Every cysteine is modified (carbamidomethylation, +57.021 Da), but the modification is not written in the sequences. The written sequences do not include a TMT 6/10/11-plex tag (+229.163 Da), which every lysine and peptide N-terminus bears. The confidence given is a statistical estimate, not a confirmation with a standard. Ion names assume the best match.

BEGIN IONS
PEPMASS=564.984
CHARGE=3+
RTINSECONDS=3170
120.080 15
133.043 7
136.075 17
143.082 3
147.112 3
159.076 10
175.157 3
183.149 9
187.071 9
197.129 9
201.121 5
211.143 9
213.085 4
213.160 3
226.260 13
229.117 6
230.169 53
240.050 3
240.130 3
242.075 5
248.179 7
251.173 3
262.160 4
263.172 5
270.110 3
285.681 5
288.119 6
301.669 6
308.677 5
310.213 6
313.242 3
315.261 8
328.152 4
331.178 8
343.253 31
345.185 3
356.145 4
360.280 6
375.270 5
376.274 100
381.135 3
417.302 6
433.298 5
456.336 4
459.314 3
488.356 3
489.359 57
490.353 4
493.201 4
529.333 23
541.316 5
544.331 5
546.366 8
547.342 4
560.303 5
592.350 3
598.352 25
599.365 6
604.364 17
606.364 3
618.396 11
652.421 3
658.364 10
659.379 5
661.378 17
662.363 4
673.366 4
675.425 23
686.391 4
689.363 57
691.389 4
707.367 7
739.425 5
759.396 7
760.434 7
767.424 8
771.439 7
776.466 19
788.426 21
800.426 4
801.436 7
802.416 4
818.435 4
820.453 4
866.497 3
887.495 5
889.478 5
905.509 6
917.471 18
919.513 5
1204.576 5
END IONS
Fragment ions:
  376.27 y1
  689.36 b3
  489.36 y2
  230.17 whole tag
  343.25 b1
  529.33 b2
  675.43 y4
  788.43 b4
  776.47 y5
  917.47 b5
  661.38 a3
  618.40 y3
  159.08 internal-TG
  187.07 internal-GE
  315.26 a1
  760.43 a4
  133.04 immonium C(cam)
  229.12 internal-VE
  288.12 internal-ETG
  905.51 y6
  887.50 y6-18
  201.12 internal-VE-28
  889.48 a5
  1204.58 b8
  270.11 internal-ETG-18
Top hit: LWCVETGEIK
P(correct): 99%
Modifications: only the fixed ones
Calculated mass: 1691.9322 Da
Explained intensity: 57%
Cleavages seen: 9 of 9
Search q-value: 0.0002
Protein match: Target of rapamycin complex subunit LST8 (MLST8, Q9BVC4)
Location: 296-305
Taxon: Homo sapiens
Measured neutral mass: 1691.930 Da
Order taken from the database: none

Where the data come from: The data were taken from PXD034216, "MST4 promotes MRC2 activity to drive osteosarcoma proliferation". Organism: Homo sapiens. Enzyme: trypsin. Instrument and fragmentation method: Orbitrap Fusion, HCD.